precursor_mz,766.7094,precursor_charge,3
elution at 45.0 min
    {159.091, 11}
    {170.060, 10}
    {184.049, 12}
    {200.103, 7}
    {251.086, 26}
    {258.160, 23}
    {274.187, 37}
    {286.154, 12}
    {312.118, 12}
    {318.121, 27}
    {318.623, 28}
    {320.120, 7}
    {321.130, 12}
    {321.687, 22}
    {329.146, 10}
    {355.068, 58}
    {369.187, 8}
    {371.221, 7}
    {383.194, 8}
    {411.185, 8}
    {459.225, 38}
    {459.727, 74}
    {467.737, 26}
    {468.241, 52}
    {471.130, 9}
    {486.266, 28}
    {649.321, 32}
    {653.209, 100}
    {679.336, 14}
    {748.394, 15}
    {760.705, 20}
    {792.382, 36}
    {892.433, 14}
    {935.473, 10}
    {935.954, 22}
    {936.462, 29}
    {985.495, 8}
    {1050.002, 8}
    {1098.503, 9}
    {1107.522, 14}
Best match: QAEVSSIPEHLTNC(+47.98)VRPDVR
Conf.: fair, 70%
Explained peaks:
mz,ion
200.103,b2
274.187,y2
312.118,b3-NH3
321.687,y5(2+)
329.146,b3
369.187,int RPD
371.221,y6(2+)
411.185,b4-NH3
486.266,y4
679.336,y11(2+)
760.705,p-H2O(3+)
792.382,y13(2+)
892.433,y7
935.954,y16(2+)
936.462,y16(2+) isotope
985.495,y17(2+)
1050.002,y18(2+)
1107.522,y9

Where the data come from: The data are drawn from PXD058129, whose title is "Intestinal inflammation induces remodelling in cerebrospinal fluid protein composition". Sample organism: Mus musculus. Mice with colitis induced by dextran sodium sulfate were compared with control mice to test how peripheral intestinal inflammation changes cerebrospinal fluid protein composition. Label-free proteomics was run on single-animal CSF samples. Digestion enzyme: trypsin. Mass spectrometer used: Q Exactive.